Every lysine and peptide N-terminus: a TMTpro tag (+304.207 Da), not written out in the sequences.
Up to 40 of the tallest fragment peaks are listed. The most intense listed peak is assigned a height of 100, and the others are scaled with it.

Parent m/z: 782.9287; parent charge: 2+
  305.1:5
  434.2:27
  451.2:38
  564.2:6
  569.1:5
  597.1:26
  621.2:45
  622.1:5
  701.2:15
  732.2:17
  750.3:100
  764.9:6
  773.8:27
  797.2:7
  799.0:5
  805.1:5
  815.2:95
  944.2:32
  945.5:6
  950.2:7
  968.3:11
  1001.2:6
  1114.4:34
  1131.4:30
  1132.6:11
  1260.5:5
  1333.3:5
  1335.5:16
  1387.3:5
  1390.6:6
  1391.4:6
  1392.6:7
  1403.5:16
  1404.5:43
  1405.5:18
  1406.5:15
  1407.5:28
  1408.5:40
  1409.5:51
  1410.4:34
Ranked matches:
1. EYW[Dioxidation]EGLK, highly likely, 90%
Modifications: dioxidation on W3; Theoretical neutral mass: 1563.8430 Da; Intensity explained: 59%; Bond coverage: 6 of 6; Order taken from the database: none
Labelled peaks: 434.2 (b1 or y1-NH3), 451.2 (y1), 564.2 (y2), 569.1 (a2), 597.1 (b2), 621.2 (y3), 622.1 (y3 M+1), 750.3 (y4), 773.8 (precursor-H2O++), 797.2 (b3-H2O), 815.2 (b3), 944.2 (b4), 950.2 (y5-H2O), 968.3 (y5), 1001.2 (b5), 1114.4 (b6), 1131.4 (y6), 1132.6 (y6 M+1)

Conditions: Biological source: Bacillus phage SPO1. Experimental condition: material: phage-infected cell lysate; extract: soluble protein after heat treatment (PISA); multiplexed conditions: buffer control, 3′3′-cGAMP 200 µM, 3′3′-cGG 200 µM; heat gradient 48–58 °C. Digestion: trypsin. MS instrument: Orbitrap Eclipse | fragmentation: CID. The fragment scans are low resolution (about ±0.5 m/z).